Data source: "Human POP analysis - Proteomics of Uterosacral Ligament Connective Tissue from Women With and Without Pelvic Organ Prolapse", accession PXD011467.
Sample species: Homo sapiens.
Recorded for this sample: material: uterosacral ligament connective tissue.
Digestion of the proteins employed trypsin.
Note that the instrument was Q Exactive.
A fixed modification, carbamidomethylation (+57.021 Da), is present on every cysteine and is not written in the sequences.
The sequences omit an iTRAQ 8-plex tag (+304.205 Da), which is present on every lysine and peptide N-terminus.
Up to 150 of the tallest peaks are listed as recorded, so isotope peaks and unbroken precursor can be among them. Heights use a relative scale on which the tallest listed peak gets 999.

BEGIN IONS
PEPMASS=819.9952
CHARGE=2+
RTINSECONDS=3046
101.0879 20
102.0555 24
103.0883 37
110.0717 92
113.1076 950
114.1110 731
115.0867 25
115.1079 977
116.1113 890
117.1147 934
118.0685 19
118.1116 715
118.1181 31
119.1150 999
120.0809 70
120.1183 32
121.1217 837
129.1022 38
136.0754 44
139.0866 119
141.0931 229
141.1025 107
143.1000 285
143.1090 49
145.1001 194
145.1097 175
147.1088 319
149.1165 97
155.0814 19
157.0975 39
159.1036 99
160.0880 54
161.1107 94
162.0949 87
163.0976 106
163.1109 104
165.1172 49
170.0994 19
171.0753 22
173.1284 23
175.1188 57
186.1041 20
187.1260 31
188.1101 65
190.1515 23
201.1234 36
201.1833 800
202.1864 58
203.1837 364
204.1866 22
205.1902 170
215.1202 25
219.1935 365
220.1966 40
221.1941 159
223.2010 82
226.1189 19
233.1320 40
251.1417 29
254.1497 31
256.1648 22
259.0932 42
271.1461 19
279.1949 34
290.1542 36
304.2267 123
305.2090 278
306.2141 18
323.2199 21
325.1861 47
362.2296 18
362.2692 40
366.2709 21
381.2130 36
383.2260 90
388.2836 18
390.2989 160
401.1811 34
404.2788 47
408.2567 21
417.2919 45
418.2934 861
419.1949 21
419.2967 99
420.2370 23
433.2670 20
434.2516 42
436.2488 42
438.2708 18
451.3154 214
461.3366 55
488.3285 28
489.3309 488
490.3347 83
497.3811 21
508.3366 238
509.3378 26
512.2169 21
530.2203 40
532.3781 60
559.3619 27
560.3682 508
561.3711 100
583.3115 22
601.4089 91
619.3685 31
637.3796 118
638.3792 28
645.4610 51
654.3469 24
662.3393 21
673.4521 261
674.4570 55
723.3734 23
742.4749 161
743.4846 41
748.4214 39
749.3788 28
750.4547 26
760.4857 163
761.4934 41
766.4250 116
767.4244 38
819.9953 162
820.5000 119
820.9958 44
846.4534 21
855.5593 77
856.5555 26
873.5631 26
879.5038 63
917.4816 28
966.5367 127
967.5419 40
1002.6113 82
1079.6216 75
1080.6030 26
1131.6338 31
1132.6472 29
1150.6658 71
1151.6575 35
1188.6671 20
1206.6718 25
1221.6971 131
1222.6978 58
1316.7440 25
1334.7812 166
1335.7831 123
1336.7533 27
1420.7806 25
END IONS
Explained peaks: Imm-E 102.06 | reporter 113.11 | reporter 114.11 | reporter 115.11 | reporter 116.11 | reporter 117.11 | reporter 118.11 | reporter 118.12 | reporter 119.12 | reporter 120.12 | reporter 121.12 | int AAL 256.16 | cleaved tag 305.21 | cleaved tag 13C 306.21 | a1 390.30 | b1 418.29 | b1 13C 419.30 | y1 451.32 | a2 461.34 | b2 489.33 | b2 13C 490.33 | y2 508.34 | y2 13C 509.34 | a3 532.38 | b3 560.37 | b3 13C 561.37 | y3-H2O 619.37 | y3 637.38 | y3 13C 638.38 | a4 645.46 | b4 673.45 | b4 13C 674.46 | b5-H2O 742.47 | b5-H2O 13C 743.48 | b5 760.49 | b5 13C 761.49 | y4 766.43 | y4 13C 767.42 | precursor^2 820.00 | precursor^2 13C 820.50 | precursor^2 13C2 821.00 | b6-H2O 855.56 | b6-H2O 13C 856.56 | b6 873.56 | y5 879.50 | y6 966.54 | y6 13C 967.54 | b7 1002.61 | y7 1079.62 | y8 1150.67 | b9 1188.67 | y9 1221.70 | y9 13C 1222.70
Best candidate: LAALSIEEGK, firm
Mods: only the fixed ones; Chemical formula: C59[13C]14H127N17[15N]2O22; Theoretical neutral mass: 1637.9813 Da; Precursor mass error: -3.4 ppm; Backbone bonds with an ion: 9 of 9; From protein: Laminin subunit alpha-4 (LAMA4, Q16363); Location: 286-295; Measured neutral mass: 1637.976 Da; Order not fixed by the main ion series: none